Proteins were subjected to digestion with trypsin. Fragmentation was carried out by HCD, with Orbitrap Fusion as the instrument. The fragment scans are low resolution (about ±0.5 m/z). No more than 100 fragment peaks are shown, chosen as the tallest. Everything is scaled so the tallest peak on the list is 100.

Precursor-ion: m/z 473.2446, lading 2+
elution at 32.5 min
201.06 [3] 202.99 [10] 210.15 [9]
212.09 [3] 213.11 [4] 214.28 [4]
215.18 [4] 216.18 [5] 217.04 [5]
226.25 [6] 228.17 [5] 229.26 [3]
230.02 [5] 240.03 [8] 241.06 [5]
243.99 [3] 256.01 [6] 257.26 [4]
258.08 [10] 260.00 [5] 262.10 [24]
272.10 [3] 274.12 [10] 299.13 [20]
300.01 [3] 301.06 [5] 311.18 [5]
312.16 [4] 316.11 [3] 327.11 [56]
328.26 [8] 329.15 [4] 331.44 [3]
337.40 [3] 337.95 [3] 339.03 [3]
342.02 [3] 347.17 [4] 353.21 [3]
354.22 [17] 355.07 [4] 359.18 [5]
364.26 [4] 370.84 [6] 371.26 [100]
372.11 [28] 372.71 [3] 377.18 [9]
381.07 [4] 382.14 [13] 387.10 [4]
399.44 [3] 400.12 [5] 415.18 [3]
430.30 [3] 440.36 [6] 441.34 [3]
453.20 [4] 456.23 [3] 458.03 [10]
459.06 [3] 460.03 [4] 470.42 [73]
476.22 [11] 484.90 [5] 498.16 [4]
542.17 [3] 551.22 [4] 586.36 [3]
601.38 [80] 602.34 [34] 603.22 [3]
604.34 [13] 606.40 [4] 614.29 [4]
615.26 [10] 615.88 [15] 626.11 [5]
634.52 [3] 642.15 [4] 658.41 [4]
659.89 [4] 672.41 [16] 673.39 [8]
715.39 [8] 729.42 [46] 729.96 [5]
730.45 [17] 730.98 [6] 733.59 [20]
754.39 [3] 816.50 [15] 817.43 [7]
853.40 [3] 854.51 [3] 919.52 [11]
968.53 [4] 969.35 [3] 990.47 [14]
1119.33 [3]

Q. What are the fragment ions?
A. 371.26: y3 | 470.42: y4 | 601.38: y5 | 672.41: y6 | 729.42: y7 | 816.50: y8 | 476.22: b5 | 353.21: y3-H2O | 354.22: y3-NH3 | 327.11: b4-H2O | 274.12: b3 or y2 | 355.07: y3-NH3 M+1 | 372.11: y3 M+1 | 602.34: y5 M+1 | 673.39: y6 M+1 | 817.43: y8 M+1

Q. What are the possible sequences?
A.
1. ESGAMVPVR [0.99]

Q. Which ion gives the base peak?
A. The peak at m/z 371.26 belongs to y3, i.e. the last 3 residues (PVR), charge 1+.

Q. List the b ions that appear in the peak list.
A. b5.

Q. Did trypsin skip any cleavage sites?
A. None.

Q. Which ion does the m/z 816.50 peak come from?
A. The ion observed at m/z 816.50 is y8. It represents the last 8 residues (SGAMVPVR), charge 1+.